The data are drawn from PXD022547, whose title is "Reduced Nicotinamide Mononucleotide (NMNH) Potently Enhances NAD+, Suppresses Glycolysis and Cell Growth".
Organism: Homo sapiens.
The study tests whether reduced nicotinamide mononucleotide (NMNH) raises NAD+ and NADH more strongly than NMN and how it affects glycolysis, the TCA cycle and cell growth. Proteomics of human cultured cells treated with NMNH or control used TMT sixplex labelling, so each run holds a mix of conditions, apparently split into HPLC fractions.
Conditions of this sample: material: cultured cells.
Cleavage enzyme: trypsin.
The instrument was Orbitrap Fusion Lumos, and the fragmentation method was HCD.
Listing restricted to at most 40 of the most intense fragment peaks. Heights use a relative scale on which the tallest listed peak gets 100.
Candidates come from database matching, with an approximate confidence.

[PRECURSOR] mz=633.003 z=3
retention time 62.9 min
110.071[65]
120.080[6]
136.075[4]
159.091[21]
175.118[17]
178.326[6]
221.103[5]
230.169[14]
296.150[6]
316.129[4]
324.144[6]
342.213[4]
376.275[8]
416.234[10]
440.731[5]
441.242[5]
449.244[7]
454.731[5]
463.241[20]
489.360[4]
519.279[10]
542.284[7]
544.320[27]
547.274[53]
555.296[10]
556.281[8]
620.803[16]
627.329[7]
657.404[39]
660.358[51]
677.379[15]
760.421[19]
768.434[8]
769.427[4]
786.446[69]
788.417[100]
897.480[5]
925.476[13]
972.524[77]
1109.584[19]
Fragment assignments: 175.118 -> y1; 544.320 -> y5; 657.404 -> y6; 786.446 -> y7; 972.524 -> y8; 1109.584 -> y9; 555.296 -> y9++; 416.234 -> b2; 547.274 -> b3; 660.358 -> b4; 788.417 -> b5; 925.476 -> b6; 463.241 -> b6++; 556.281 -> b7++; 620.803 -> b8++; 342.213 -> y3-NH3; 768.434 -> y7-H2O; 769.427 -> y7-NH3; 454.731 -> b6-NH3++; 519.279 -> a3; 760.421 -> a5; 897.480 -> a6; 627.329 -> prec-NH3+++; 296.150 -> internal HW-CO; 316.129 -> internal WE; 324.144 -> internal HW; 110.071 -> imm H; 159.091 -> imm W; 230.169 -> whole tag
Peptide call: (+229.16)-EGMLQHWELGQALR
Match probability: 99%
Other contenders: -
Explained intensity: 91% | Cleavages seen: 9 of 13 | Protein match: Lysosomal acid phosphatase (ACP2, P11117) | Position in protein: 71-84 | Protein's organism: Homo sapiens | Neutral mass: 1895.987 Da